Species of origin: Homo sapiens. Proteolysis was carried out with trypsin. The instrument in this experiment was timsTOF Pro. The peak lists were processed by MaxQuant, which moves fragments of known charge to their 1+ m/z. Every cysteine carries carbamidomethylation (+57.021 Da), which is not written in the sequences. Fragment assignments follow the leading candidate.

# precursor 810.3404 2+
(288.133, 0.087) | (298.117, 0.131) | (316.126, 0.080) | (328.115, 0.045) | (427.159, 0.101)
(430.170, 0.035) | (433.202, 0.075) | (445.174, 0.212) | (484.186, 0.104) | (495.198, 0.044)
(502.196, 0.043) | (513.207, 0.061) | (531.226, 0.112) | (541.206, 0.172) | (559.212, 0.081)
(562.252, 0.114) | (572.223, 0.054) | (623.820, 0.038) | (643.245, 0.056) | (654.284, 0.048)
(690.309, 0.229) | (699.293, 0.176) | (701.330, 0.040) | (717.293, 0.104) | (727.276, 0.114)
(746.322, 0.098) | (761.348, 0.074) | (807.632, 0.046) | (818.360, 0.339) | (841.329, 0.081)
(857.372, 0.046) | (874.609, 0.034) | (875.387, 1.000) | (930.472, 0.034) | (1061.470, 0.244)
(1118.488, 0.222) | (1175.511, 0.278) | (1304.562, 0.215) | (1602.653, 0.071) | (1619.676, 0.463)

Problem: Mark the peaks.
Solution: {"y3": 433.20, "y4": 562.25, "y5": 690.31, "y6": 761.35, "y7": 818.36, "y8": 875.39, "y9": 1061.47, "y9^2+": 531.23, "y10": 1118.49, "y11": 1175.51, "y12": 1304.56, "b2": 316.13, "b3": 445.17, "b4": 502.20, "b5": 559.21, "y8-H2O": 857.37, "b2-H2O": 298.12, "b3-H2O": 427.16, "b4-H2O": 484.19, "b5-H2O": 541.21, "b6-H2O": 727.28, "b8-H2O": 841.33, "a2": 288.13, "parent": 1619.68, "WEGG internal": 430.17}

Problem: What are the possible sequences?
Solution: EWEGGWGGAQEEER
Estimated probability: 99%
Lower-ranked matches: -

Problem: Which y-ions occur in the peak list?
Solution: y3, y4, y5, y6, y7, y8, y9, y10, y11 and y12.